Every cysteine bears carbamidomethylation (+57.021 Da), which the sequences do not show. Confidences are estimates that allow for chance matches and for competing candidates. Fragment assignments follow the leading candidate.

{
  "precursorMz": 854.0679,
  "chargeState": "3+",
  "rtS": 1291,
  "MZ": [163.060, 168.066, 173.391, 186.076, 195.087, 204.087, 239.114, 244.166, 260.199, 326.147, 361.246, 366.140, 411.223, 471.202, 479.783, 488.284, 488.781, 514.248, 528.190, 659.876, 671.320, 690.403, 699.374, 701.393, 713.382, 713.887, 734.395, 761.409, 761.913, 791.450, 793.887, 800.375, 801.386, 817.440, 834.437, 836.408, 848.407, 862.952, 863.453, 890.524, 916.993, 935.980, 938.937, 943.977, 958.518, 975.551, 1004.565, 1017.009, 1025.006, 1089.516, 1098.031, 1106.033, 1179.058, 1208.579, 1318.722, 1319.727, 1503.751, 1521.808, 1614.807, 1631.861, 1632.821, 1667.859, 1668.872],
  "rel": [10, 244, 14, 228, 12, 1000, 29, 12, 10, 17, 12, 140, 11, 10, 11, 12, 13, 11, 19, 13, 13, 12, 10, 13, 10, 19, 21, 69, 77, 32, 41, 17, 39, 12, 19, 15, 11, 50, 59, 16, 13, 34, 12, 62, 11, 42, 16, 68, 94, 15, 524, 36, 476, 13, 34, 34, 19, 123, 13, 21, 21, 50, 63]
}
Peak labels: 168.066 = oxonium HexNAc-2H2O; 186.076 = oxonium HexNAc-H2O; 204.087 = oxonium HexNAc; 260.199 = y2; 361.246 = y3; 366.140 = oxonium HexHexNAc; 528.190 = oxonium Hex2HexNAc; 659.876 = Y0++; 690.403 = y6; 761.409 = Y1++; 761.913 = Y1++ M+1; 791.450 = y7; 834.437 = Y1+Fuc++; 862.952 = Y2++; 863.453 = Y2++ M+1; 890.524 = y8; 935.980 = Y2+Fuc++; 943.977 = Y3++; 958.518 = b8; 1004.565 = y9; 1025.006 = Y4++; 1106.033 = Y5++; 1318.722 = Y0; 1319.727 = Y0 M+1; 1521.808 = Y1; 1667.859 = Y1+Fuc; 1668.872 = Y1+Fuc M+1
Rank 1: KWN[Glycan:HexNAc3Hex3Fuc1]VTSLETLK 0.90
Calculated monoisotopic mass: 2559.1838 Da | Cleavages seen: 6 of 10 | Measured neutral mass: 2559.182 Da | Order not fixed by the main ion series: K1-W2, S6-E8, L10-K11

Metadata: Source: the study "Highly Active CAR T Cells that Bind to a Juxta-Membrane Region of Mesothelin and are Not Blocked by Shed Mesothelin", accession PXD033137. In terms of species, the sample is from Homo sapiens. Experimental condition: extract: anti-MSLN affinity-purified shed MSLN, trypsin digest; fraction: fraction 4. The protein sample was treated with trypsin for digestion. Run on Orbitrap Fusion.